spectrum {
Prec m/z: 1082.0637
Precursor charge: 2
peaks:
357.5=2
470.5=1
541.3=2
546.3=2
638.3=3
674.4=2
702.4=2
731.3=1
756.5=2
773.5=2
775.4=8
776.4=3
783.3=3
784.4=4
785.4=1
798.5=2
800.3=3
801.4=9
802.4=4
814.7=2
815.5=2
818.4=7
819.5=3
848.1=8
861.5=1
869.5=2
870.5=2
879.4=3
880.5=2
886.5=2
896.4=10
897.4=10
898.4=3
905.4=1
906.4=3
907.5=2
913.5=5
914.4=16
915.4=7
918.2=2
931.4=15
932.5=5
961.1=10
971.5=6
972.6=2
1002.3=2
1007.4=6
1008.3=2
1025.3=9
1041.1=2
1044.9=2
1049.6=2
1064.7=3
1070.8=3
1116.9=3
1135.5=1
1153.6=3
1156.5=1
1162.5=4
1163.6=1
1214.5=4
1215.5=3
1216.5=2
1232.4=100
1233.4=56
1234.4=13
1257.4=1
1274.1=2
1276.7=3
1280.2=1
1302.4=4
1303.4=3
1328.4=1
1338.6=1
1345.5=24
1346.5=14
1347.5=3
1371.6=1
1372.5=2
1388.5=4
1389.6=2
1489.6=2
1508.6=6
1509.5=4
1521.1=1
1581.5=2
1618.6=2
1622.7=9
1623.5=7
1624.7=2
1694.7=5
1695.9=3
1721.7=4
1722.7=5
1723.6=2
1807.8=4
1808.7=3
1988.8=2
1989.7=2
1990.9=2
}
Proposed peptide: TNLIVNYLPQTMTQEEIR [confident, 99%]
Monoisotopic mass: 2162.1042 Da; Precursor error: +4.0 ppm; Backbone bonds with an ion: 11 of 17; Protein: RRM domain-containing protein (BEMITA_LOCUS160, A0AAI8Y5W8); Location: 59-76; Protein's organism: Bemisia tabaci; Precursor neutral mass: 2162.113 Da
Fragment ions: 1232.4 y10 | 1233.4 y10 isotope | 1345.5 y11 | 914.4 b8-17 | 931.4 b8 | 1346.5 y11 isotope | 1622.7 y13 | 801.4 b7-17 | 775.4 y6 | 818.4 b7 | 915.4 b8-17 isotope | 1623.5 y13 isotope | 1508.6 y12 | 1007.4 y8 | 932.5 b8 isotope | 913.5 b8-18 | 1722.7 y14 isotope | 1721.7 y14 | 1509.5 y12 isotope | 1388.5 b12 | 802.4 b7-17 isotope | 1214.5 y10-18 | 638.3 b6-17 | 819.5 b7 isotope | 906.4 y7 | 800.3 b7-18 | 776.4 y6 isotope | 1988.8 b17 | 1008.3 y8 isotope | 546.3 y4 | 1989.7 b17 isotope | 674.4 y5 | 907.5 y7 isotope | 1389.6 b12 isotope

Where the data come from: organism=Bemisia tabaci. Sample conditions: material: whole adult insects; medium: cotton seedlings. Protein digestion was performed with trypsin. These spectra were measured on LTQ Orbitrap Velos. Fragment tolerance: 0.5 m/z.